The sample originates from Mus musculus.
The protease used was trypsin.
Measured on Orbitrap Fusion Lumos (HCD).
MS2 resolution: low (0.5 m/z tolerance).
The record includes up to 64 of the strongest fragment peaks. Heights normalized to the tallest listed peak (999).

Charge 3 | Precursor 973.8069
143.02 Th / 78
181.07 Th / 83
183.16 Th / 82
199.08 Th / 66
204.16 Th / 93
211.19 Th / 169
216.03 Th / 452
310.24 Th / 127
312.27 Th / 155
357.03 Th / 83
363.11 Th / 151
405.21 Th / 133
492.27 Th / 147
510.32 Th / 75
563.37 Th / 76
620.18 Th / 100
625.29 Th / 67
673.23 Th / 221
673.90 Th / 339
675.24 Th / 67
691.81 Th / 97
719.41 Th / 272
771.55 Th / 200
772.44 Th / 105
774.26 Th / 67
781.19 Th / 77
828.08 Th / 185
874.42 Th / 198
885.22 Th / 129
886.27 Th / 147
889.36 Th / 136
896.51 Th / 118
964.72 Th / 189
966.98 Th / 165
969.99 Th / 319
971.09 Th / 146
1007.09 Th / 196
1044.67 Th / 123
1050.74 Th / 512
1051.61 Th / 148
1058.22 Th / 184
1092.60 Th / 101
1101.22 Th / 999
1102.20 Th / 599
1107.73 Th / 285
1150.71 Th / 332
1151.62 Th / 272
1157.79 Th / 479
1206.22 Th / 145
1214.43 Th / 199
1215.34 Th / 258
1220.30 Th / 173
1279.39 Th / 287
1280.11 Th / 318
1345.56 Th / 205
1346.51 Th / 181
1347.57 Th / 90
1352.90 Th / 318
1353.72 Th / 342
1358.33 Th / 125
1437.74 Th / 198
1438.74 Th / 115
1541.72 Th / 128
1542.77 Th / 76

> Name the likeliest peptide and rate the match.
SQFEQVTSNEDLPVPMENPYKEPLK, 99%

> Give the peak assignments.
199.08 b2-NH3+, 216.03 b2+, 357.03 y3+, 363.11 b3+, 492.27 b4+, 620.18 b5+, 625.29 y10++, 673.23 y11++, 719.41 b6+, 771.55 y13++, 828.08 y14++, 874.42 y7+, 885.22 y15++, 889.36 b8-H2O+, 1007.09 y17++, 1050.74 y18++, 1101.22 y19++, 1150.71 y20++, 1214.43 y21++, 1279.39 y22++, 1345.56 y11+, 1346.51 y11+ M+1, 1352.90 y23++, 1541.72 y13+, 1542.77 y13+ M+1

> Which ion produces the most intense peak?
m/z 1101.22: y19++, the last 19 residues (TSNEDLPVPMENPYKEPLK), charge 2+.

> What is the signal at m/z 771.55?
At m/z 771.55 the ion is y13++, which denotes the last 13 residues (PVPMENPYKEPLK), charge 2+.

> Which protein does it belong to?
Small ribosomal subunit protein bS18m (Mrps18c, Q8R2L5), residues 40 to 64.